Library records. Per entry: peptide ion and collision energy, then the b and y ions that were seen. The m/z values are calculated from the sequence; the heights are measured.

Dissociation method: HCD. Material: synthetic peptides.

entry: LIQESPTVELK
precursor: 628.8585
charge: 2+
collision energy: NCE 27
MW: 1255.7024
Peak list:
mz:147.113; rel:0.070; label:y1 / mz:227.175; rel:0.450; label:b2 / mz:260.197; rel:0.130; label:y2 / mz:343.708; rel:0.180; label:y6++ / mz:355.234; rel:0.230; label:b3 / mz:387.224; rel:0.080; label:y7++ /
mz:389.239; rel:0.170; label:y3 / mz:484.277; rel:0.090; label:b4 / mz:488.308; rel:0.060; label:y4 / mz:515.774; rel:0.410; label:y9++ / mz:571.309; rel:0.040; label:b5 / mz:572.316; rel:0.110; label:y10++ /
mz:589.356; rel:0.050; label:y5 / mz:686.408; rel:0.520; label:y6 / mz:773.440; rel:0.610; label:y7 / mz:902.483; rel:0.770; label:y8 / mz:997.520; rel:0.020; label:b9 / mz:1030.542; rel:1.000; label:y9 /
mz:1143.626; rel:0.040; label:y10
END

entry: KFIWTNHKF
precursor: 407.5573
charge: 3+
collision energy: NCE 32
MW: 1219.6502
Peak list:
mz:166.086; rel:0.546; label:y1 / mz:216.124; rel:0.091; label:y3++ / mz:273.145; rel:0.091; label:y4++ / mz:276.171; rel:0.164; label:b2 / mz:294.181; rel:0.582; label:y2 / mz:389.255; rel:0.382; label:b3 /
mz:416.709; rel:0.345; label:y6++ / mz:431.240; rel:0.600; label:y3 / mz:473.251; rel:0.146; label:y7++ / mz:545.283; rel:0.364; label:y4 / mz:546.785; rel:0.164; label:y8++ / mz:575.334; rel:0.146; label:b4 /
mz:646.331; rel:0.727; label:y5 / mz:832.410; rel:1.000; label:y6 / mz:927.484; rel:0.055; label:b7 / mz:945.494; rel:0.218; label:y7
END

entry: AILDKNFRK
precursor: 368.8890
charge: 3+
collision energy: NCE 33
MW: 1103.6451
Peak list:
mz:147.113; rel:0.050; label:y1 / mz:185.128; rel:0.130; label:b2 / mz:282.666; rel:0.070; label:y4++ / mz:303.214; rel:0.050; label:y2 / mz:346.714; rel:0.510; label:y5++ / mz:404.227; rel:0.490; label:y6++ /
mz:450.282; rel:0.260; label:y3 / mz:460.769; rel:0.420; label:y7++ / mz:517.311; rel:0.040; label:y8++ / mz:564.325; rel:1.000; label:y4 / mz:692.420; rel:0.380; label:y5 / mz:807.447; rel:0.440; label:y6 /
mz:920.531; rel:0.040; label:y7
END

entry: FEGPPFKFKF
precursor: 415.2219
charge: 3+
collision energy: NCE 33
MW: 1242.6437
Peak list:
mz:166.086; rel:0.370; label:y1 / mz:277.118; rel:0.150; label:b2 / mz:294.181; rel:0.300; label:y2 / mz:334.140; rel:0.100; label:b3 / mz:407.237; rel:0.170; label:y6++ / mz:431.193; rel:0.070; label:b4 /
mz:441.250; rel:0.210; label:y3 / mz:455.763; rel:0.500; label:y7++ / mz:484.274; rel:0.100; label:y8++ / mz:528.245; rel:0.030; label:b5 / mz:539.790; rel:0.100; label:b9++ / mz:548.795; rel:0.030; label:y9++ /
mz:569.345; rel:0.250; label:y4 / mz:716.413; rel:0.180; label:y5 / mz:803.409; rel:0.050; label:b7 / mz:813.466; rel:1.000; label:y6 / mz:910.519; rel:0.060; label:y7
END

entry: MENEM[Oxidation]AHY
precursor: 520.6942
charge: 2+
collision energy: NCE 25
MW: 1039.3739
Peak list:
mz:182.081; rel:0.030; label:y1 / mz:261.090; rel:0.570; label:b2 / mz:319.140; rel:0.080; label:y2 / mz:375.133; rel:0.060; label:b3 / mz:390.177; rel:0.070; label:y3 / mz:390.653; rel:0.060; label:y6++ /
mz:430.157; rel:0.070; label:b7++ / mz:455.174; rel:0.050; label:y7++ / mz:504.176; rel:0.040; label:b4 / mz:537.213; rel:0.110; label:y4 / mz:666.255; rel:0.140; label:y5 / mz:780.298; rel:1.000; label:y6 /
mz:859.307; rel:0.020; label:b7 / mz:909.341; rel:0.440; label:y7
END